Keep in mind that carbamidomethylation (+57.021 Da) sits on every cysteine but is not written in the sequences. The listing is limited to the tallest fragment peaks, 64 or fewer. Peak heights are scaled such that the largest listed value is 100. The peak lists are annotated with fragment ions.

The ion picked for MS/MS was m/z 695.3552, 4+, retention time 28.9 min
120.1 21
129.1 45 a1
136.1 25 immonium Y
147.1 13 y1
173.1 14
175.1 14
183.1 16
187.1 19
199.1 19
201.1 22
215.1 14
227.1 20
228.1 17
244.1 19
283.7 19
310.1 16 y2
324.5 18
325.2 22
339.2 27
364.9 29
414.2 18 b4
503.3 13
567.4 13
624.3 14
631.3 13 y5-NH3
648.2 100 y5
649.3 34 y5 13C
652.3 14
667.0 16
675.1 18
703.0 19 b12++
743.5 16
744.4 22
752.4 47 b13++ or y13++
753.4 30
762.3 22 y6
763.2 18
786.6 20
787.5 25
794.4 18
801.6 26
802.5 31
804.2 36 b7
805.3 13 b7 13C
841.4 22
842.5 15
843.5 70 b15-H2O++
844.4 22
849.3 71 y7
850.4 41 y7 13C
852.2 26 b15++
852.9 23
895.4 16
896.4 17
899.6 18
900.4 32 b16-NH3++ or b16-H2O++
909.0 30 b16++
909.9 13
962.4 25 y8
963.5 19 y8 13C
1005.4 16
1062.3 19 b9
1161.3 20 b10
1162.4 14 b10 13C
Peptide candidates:
* RAGECTEEEVDKVVTIISNPLQYK: very strong
Modifications: only the fixed ones | Bonds covered: 12 of 23

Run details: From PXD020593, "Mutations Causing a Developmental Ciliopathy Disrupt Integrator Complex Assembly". The study's record names Drosophila melanogaster and Homo sapiens. Sample details: strain: S2. Digested with trypsin. The experiment used Orbitrap Fusion as its mass spectrometer. Expect fragment mass errors of up to 0.5 m/z.